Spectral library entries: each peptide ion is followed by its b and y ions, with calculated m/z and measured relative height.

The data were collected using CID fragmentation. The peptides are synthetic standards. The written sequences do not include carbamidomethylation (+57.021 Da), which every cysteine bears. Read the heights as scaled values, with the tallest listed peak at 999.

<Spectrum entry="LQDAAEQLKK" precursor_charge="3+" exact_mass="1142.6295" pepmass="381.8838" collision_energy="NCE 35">
<mzs>147.113 242.150 258.679 275.208 323.200 357.177 358.719 388.292 394.237 428.214 451.751 499.251 515.780 516.350 628.294 645.393 716.430</mzs>
<intensities>20 160 20 10 10 100 40 20 100 20 999 50 390 190 20 10 20</intensities>
<label>"y(1)" "b(2)" "y(4) 2+" "y(2)" "y(5) 2+" "b(3)" "y(6) 2+" "y(3)" "y(7) 2+" "b(4)" "y(8) 2+" "b(5)" "y(9) 2+" "y(4)" "b(6)" "y(5)" "y(6)"</label>
</Spectrum>

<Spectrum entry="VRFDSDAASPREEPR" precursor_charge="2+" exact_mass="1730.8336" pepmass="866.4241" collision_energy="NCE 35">
<mzs>272.172 401.214 403.245 506.762 518.272 530.257 601.799 605.304 607.792 666.321 720.331 730.842 738.839 779.368 783.411 791.368 816.890 941.480 949.437 1012.517 1127.544 1202.591 1214.576 1331.634 1460.676 1476.671 1557.729</mzs>
<intensities>240 74 19 55 703 37 19 55 37 37 999 185 19 740 74 74 55 37 55 943 37 111 518 148 278 37 37</intensities>
<label>"y(2)" "y(3)" "b(3)" "y(9) 2+" "b(4)" "y(4)" "b(11) 2+" "b(5)" "y(11) 2+" "b(12) 2+" "b(6)" "b(13) 2+" "y(13) 2+" "b(14) 2+" "y(6)" "b(7)" "y(14) 2+" "y(8)" "b(9)" "y(9)" "y(10)" "b(11)" "y(11)" "b(12)" "b(13)" "y(13)" "b(14)"</label>
</Spectrum>

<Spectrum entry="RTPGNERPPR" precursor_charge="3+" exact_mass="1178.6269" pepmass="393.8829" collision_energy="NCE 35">
<mzs>129.582 136.589 175.119 178.108 185.116 258.156 263.640 272.172 327.688 355.209 369.224 406.212 412.230 413.220 454.738 461.746 503.265 512.270 525.326 526.273 655.316</mzs>
<intensities>10 10 230 10 150 90 539 130 270 60 959 380 100 280 50 999 260 330 40 120 90</intensities>
<label>"b(2) 2+" "y(2) 2+" "y(1)" "b(3) 2+" "y(3) 2+" "b(2)" "b(5) 2+" "y(2)" "y(5) 2+" "b(3)" "y(3)" "b(7) 2+" "b(4)" "y(7) 2+" "b(8) 2+" "y(8) 2+" "b(9) 2+" "y(9) 2+" "y(4)" "b(5)" "b(6)"</label>
</Spectrum>

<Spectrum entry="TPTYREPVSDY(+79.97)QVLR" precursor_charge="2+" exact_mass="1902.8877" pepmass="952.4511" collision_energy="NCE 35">
<mzs>515.330 619.320 721.345 748.362 758.360 759.319 802.877 808.853 853.401 865.395 873.387 901.927 944.484 960.419 1031.516 1059.487 1146.543 1156.540 1285.582 1616.699 1729.783</mzs>
<intensities>20 70 60 260 440 70 370 10 999 10 40 50 100 110 10 20 300 500 40 10 40</intensities>
<label>"y(4)" "b(5)" "y(11) 2+" "b(6)" "y(5)" "b(12) 2+" "y(12) 2+" "b(13) 2+" "y(13) 2+" "b(14) 2+" "y(6)" "y(14) 2+" "b(8)" "y(7)" "b(9)" "y(8)" "b(10)" "y(9)" "y(10)" "b(13)" "b(14)"</label>
</Spectrum>

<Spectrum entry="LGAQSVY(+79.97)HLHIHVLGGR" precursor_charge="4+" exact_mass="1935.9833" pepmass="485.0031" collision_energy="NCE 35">
<mzs>171.113 175.119 242.150 251.161 289.162 319.690 370.208 376.232 402.246 433.880 444.762 457.241 461.234 468.702 479.566 494.257 501.314 512.589 523.268 550.284 556.309 565.954 569.833 589.633 593.774 608.640 638.373 691.348 718.845 740.882 768.380 784.398</mzs>
<intensities>30 10 30 10 40 30 20 20 60 30 40 60 40 60 10 40 50 30 240 20 20 40 20 350 20 999 10 50 70 10 20 60</intensities>
<label>"b(2)" "y(1)" "b(3)" "y(5) 2+" "y(3)" "y(6) 2+" "b(4)" "y(7) 2+" "y(4)" "b(11) 3+" "y(8) 2+" "b(5)" "y(11) 3+" "b(8) 2+" "b(12) 3+" "y(12) 3+" "y(5)" "b(13) 3+" "y(13) 3+" "b(14) 3+" "b(6)" "y(14) 3+" "y(10) 2+" "y(15) 3+" "b(10) 2+" "y(16) 3+" "y(6)" "y(11) 2+" "b(12) 2+" "y(12) 2+" "b(13) 2+" "y(13) 2+"</label>
</Spectrum>

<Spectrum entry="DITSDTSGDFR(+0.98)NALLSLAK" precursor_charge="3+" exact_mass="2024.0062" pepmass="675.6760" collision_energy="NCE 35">
<mzs>218.150 229.118 330.166 331.234 415.261 417.198 418.266 493.803 531.350 532.225 567.338 598.757 624.851 633.273 644.434 653.362 655.778 691.297 696.878 715.471 720.305 747.402 777.326 804.381 829.514 847.897 892.353 898.955 904.439 939.958 986.599 1039.422 1196.507</mzs>
<intensities>30 70 50 30 30 10 130 30 150 50 60 20 40 70 160 150 80 70 50 60 20 80 20 100 160 70 50 999 20 50 10 30 10</intensities>
<label>"y(2)" "b(2)" "b(3)" "y(3)" "y(8) 2+" "b(4)" "y(4)" "y(9) 2+" "y(5)" "b(5)" "y(10) 2+" "b(11) 2+" "y(11) 2+" "b(6)" "y(6)" "y(12) 2+" "b(12) 2+" "b(13) 2+" "y(13) 2+" "y(7)" "b(7)" "y(14) 2+" "b(8)" "b(15) 2+" "y(8)" "b(16) 2+" "b(9)" "y(17) 2+" "b(17) 2+" "b(18) 2+" "y(9)" "b(10)" "b(11)"</label>
</Spectrum>

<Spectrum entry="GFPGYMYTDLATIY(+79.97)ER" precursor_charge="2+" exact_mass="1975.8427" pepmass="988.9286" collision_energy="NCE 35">
<mzs>522.235 547.191 581.263 653.275 660.275 728.315 761.323 809.847 816.339 832.360 886.884 917.386 945.444 960.418 1032.413 1060.471 1145.497 1161.519 1216.534 1317.582 1324.582 1430.666 1455.623 1618.686 1802.738</mzs>
<intensities>30 190 10 50 40 10 130 20 60 100 999 30 70 40 30 60 40 100 60 20 110 50 80 10 10</intensities>
<label>"b(5)" "y(3)" "y(9) 2+" "b(6)" "y(4)" "y(11) 2+" "y(5)" "y(12) 2+" "b(7)" "y(6)" "y(14) 2+" "b(8)" "y(7)" "y(15) 2+" "b(9)" "y(8)" "b(10)" "y(9)" "b(11)" "b(12)" "y(10)" "b(13)" "y(11)" "y(12)" "b(15)"</label>
</Spectrum>

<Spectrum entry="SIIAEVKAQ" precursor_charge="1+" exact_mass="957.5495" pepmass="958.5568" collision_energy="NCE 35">
<mzs>314.207 346.208 385.245 445.277 514.287 574.320 613.356 645.357 741.451 758.441 812.488</mzs>
<intensities>30 130 30 100 120 30 220 60 80 40 999</intensities>
<label>"b(3)" "y(3)" "b(4)" "y(4)" "b(5)" "y(5)" "b(6)" "y(6)" "b(7)" "y(7)" "b(8)"</label>
</Spectrum>

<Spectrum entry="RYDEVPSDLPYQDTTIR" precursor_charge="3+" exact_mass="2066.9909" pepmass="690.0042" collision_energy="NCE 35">
<mzs>282.624 288.203 367.196 389.251 424.201 481.714 490.298 497.254 538.256 553.796 564.241 586.783 605.325 611.309 654.825 663.310 668.314 703.352 732.344 733.384 752.886 789.857 840.381 847.394 890.905 896.447 947.447 962.421 993.500 1075.505 1106.584</mzs>
<intensities>30 20 10 70 10 190 60 999 400 150 20 150 130 30 20 559 70 509 150 170 10 20 110 30 80 120 150 430 939 629 20</intensities>
<label>"b(4) 2+" "y(2)" "y(6) 2+" "y(3)" "b(7) 2+" "b(8) 2+" "y(4)" "y(8) 2+" "b(9) 2+" "y(9) 2+" "b(4)" "b(10) 2+" "y(5)" "y(10) 2+" "y(11) 2+" "b(5)" "b(11) 2+" "y(12) 2+" "b(12) 2+" "y(6)" "y(13) 2+" "b(13) 2+" "b(14) 2+" "b(7)" "b(15) 2+" "y(7)" "b(16) 2+" "b(8)" "y(8)" "b(9)" "y(9)"</label>
</Spectrum>

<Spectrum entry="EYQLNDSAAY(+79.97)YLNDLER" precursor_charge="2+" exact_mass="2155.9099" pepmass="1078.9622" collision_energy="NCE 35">
<mzs>417.246 421.172 532.273 534.256 583.250 646.315 648.299 697.803 759.400 763.326 812.338 850.358 868.880 921.395 922.463 932.909 992.432 1014.441 1165.493 1235.462 1236.530 1307.567 1394.599 1398.525 1509.626 1511.609 1623.669 1625.652 1736.753 1740.679 1853.763 1982.806</mzs>
<intensities>100 40 170 30 10 420 40 10 330 60 20 40 120 110 999 170 130 50 500 240 679 260 310 70 210 120 200 70 100 30 20 30</intensities>
<label>"y(3)" "b(3)" "y(4)" "b(4)" "y(8) 2+" "y(5)" "b(5)" "y(11) 2+" "y(6)" "b(6)" "y(13) 2+" "b(7)" "y(14) 2+" "b(8)" "y(7)" "y(15) 2+" "b(9)" "y(16) 2+" "y(8)" "b(10)" "y(9)" "y(10)" "y(11)" "b(11)" "y(12)" "b(12)" "y(13)" "b(13)" "y(14)" "b(14)" "b(15)" "b(16)"</label>
</Spectrum>

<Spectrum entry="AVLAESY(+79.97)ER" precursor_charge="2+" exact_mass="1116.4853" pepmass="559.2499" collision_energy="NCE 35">
<mzs>171.113 175.119 284.197 304.162 355.234 382.137 474.197 484.277 523.731 547.191 571.309 634.223 763.266 814.338 834.303 943.381 947.387</mzs>
<intensities>60 10 270 50 220 10 999 210 40 180 50 460 190 30 619 20 340</intensities>
<label>"b(2)" "y(1)" "b(3)" "y(2)" "b(4)" "y(5) 2+" "y(7) 2+" "b(5)" "y(8) 2+" "y(3)" "b(6)" "y(4)" "y(5)" "b(7)" "y(6)" "b(8)" "y(7)"</label>
</Spectrum>

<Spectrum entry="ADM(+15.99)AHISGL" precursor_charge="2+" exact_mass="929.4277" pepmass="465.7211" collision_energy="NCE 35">
<mzs>132.102 187.071 189.123 276.155 334.107 371.663 372.689 389.239 400.174 405.144 430.203 526.298 542.203 597.336 655.287 742.319 744.371 799.340 859.398</mzs>
<intensities>67 200 566 333 366 133 400 300 633 133 300 300 400 566 766 999 699 766 67</intensities>
<label>"y(1)" "b(2)" "y(2)" "y(3)" "b(3)" "b(7) 2+" "y(7) 2+" "y(4)" "b(8) 2+" "b(4)" "y(8) 2+" "y(5)" "b(5)" "y(6)" "b(6)" "b(7)" "y(7)" "b(8)" "y(8)"</label>
</Spectrum>